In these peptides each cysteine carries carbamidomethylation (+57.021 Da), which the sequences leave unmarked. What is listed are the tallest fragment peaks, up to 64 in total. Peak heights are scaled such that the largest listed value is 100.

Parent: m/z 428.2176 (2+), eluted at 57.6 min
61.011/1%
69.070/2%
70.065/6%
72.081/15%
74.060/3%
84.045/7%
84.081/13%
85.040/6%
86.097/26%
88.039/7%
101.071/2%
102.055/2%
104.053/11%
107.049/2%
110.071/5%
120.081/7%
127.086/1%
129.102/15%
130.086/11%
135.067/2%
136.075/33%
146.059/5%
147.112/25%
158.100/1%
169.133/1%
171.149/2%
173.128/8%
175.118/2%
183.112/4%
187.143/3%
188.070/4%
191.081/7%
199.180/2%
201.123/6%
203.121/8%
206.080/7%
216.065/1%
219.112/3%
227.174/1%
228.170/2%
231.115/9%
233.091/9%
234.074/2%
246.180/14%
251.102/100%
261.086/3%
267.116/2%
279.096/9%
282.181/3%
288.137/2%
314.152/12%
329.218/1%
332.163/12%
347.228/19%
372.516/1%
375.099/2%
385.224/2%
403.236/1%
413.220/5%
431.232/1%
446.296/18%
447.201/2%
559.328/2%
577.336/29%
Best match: DYMVTVK - almost certain
Modifications: none; Calculated mass: 854.4208 Da; Intensity explained: 74%; Bonds covered: 5 of 6; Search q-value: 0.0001; Source protein: ATP1B (MEDL_63627, A0A8S3V676); Position in protein: 209-215; Precursor neutral mass: 854.421 Da
Identified fragments:
61.011/1% unknown
69.070/2% unknown
70.065/6% unknown
72.081/15% immonium V
74.060/3% immonium T
84.045/7% unknown
84.081/13% immonium K-17
85.040/6% unknown
86.097/26% unknown
88.039/7% a1
101.071/2% unknown
102.055/2% unknown
104.053/11% immonium M
107.049/2% unknown
110.071/5% unknown
120.081/7% unknown
127.086/1% unknown
129.102/15% y1-18
130.086/11% y1-17
135.067/2% unknown
136.075/33% immonium Y
146.059/5% unknown
147.112/25% y1
158.100/1% unknown
169.133/1% unknown
171.149/2% unknown
173.128/8% int VT-28
175.118/2% unknown
183.112/4% int VT-18
187.143/3% unknown
188.070/4% unknown
191.081/7% unknown
199.180/2% unknown
201.123/6% int VT
203.121/8% int MV-28
206.080/7% unknown
216.065/1% unknown
219.112/3% unknown
227.174/1% unknown
228.170/2% y2-18
231.115/9% int MV
233.091/9% unknown
234.074/2% unknown
246.180/14% y2
251.102/100% a2
261.086/3% b2-18
267.116/2% unknown
279.096/9% b2
282.181/3% unknown
288.137/2% unknown
314.152/12% int MVT-18
329.218/1% y3-18
332.163/12% int MVT
347.228/19% y3
372.516/1% unknown
375.099/2% unknown
385.224/2% unknown
403.236/1% unknown
413.220/5% unknown
431.232/1% int MVTV
446.296/18% y4
447.201/2% unknown
559.328/2% y5-18
577.336/29% y5

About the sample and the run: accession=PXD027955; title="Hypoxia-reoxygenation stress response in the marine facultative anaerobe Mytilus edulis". In terms of species, the sample is from Mytilus edulis. Conditions of this sample: material: digestive gland mitochondria; extract: phosphoprotein enrichment; treatment: hypoxia-reoxygenation (10 min anoxia, 15 min reoxygenation). Protease: trypsin. Data were collected on Q Exactive.